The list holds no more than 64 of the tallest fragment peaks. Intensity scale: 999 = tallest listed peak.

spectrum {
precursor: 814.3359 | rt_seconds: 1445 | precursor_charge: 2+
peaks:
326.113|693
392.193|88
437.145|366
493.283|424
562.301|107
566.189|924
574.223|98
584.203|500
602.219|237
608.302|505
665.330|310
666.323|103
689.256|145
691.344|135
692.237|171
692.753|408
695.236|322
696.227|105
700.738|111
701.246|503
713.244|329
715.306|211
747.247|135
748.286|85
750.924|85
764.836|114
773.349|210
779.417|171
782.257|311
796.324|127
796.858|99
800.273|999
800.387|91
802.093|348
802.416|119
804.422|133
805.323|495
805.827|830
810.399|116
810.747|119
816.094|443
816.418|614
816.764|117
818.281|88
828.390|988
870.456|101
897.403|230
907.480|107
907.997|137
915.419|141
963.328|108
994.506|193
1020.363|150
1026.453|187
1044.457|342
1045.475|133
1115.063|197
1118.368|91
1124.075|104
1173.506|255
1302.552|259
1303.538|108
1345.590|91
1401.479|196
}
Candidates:
1) IIHEDGYSEEEC(triox)R [probable]
Modified residues: trioxidation on C12 | Molecular formula: C65H98N18O29S | Share of listed intensity explained: 64% | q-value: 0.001 | Protein: Guanine nucleotide-binding protein G(i) subunit alpha-2 (GNAI2, P04899) | Protein's organism: Homo sapiens | Precursor neutral mass: 1626.657 Da | Residues whose order the peaks leave open: H3-E4, C12-R13
Explained peaks: 326.113 y2+ +C(triox)R | 584.203 y4+ +EE | 713.244 y5+ +E | 800.273 y6+ +S | 963.328 y7+ +Y | 1020.363 y8+ +G | 1401.479 y11+ +HED | 701.246 y11++ | 493.283 b4+ | 608.302 b5+ +D | 665.330 b6+ +G | 828.390 b7+ +Y | 915.419 b8+ +S | 1044.457 b9+ +E | 1173.506 b10+ +E | 1302.552 b11+ +E | 437.145 y3-H2O+ | 566.189 y4-H2O+ | 695.236 y5-H2O+ | 696.227 y5-NH3+ | 782.257 y6-H2O+ | 1118.368 y9-NH3+ | 692.237 y11-H2O++ | 897.403 b8-H2O+ | 1026.453 b9-H2O+ | 805.323 p-H2O++ | 805.827 p-NH3++

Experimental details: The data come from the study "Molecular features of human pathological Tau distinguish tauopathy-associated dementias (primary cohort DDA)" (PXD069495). The sample was taken from Homo sapiens. Experimental condition: material: cerebral cortex; clinical group: chronic traumatic encephalopathy; extract: sarkosyl-insoluble fraction. Protease used: trypsin. The instrument used was timsTOF Pro.